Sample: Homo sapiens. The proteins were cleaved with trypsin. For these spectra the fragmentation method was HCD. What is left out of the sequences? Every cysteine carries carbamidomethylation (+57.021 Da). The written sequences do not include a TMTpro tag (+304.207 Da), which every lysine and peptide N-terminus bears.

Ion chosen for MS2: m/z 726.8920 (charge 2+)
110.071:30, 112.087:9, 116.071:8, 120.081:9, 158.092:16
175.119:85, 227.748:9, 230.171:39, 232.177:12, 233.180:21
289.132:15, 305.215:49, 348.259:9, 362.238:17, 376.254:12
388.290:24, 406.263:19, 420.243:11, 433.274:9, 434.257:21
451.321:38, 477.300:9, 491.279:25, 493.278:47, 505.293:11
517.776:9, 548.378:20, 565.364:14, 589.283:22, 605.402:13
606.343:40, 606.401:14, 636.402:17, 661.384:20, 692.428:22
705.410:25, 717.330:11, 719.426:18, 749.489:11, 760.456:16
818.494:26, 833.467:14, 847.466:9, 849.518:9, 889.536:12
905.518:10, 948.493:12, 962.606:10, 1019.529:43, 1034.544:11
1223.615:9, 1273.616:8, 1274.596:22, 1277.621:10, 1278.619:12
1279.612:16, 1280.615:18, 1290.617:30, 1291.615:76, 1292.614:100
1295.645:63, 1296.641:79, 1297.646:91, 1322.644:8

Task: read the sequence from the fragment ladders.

With m/z 726.8920 and charge 2+, the precursor has a neutral mass of 1451.769 Da.

y series (read from the C-terminus; start 19.018, water plus a proton):
y1 175.119: +156.101 = R
y(n) 948.493: +773.374 = a stretch that the mass alone does not identify
y(n) 1019.529: +71.036 = A
Delta (MH+ - last y): 433.25 = E with the terminal +304.21

b ladder from the N-terminus, baseline proton = 1.007:
b1 434.257: +433.250 = E with the terminal +304.21
b2 505.293: +71.036 = A
b3 606.343: +101.050 = T
b4 719.426: +113.083 = L/I
b5 833.467: +114.041 = N
b7 1034.544: +201.077 = a gap that fits N + S (order open)
Gap between the last b ion and the whole peptide (MH+, less water): 400.22 = a stretch that the mass alone does not identify

From b 1034.544, y 175.119 and the neutral mass: 244.12 = a gap that fits F + P, or L/I + M (order open)

From these steps alone: EATLN(201.077 Da)(244.12 Da)R. Mass does not tell L from I, so L stands for either.

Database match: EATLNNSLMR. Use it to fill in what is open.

201.077: NS, 201.075 by calculation
244.12: LM, 244.125 by calculation
Calculated mass 1451.773 Da; observed 1451.769 Da.

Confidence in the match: very strong
Ion assignments: 112.087 -> immonium R-NH3 | 158.092 -> y1-NH3 | 175.119 -> y1 | 289.132 -> y2-NH3 | 305.215 -> whole tag | 406.263 -> a1 | 434.257 -> b1 | 477.300 -> a2 | 505.293 -> b2 | 606.343 -> b3 | 717.330 -> y6-NH3 | 719.426 -> b4 | 833.467 -> b5 | 948.493 -> y8 | 1019.529 -> y9 | 1034.544 -> b7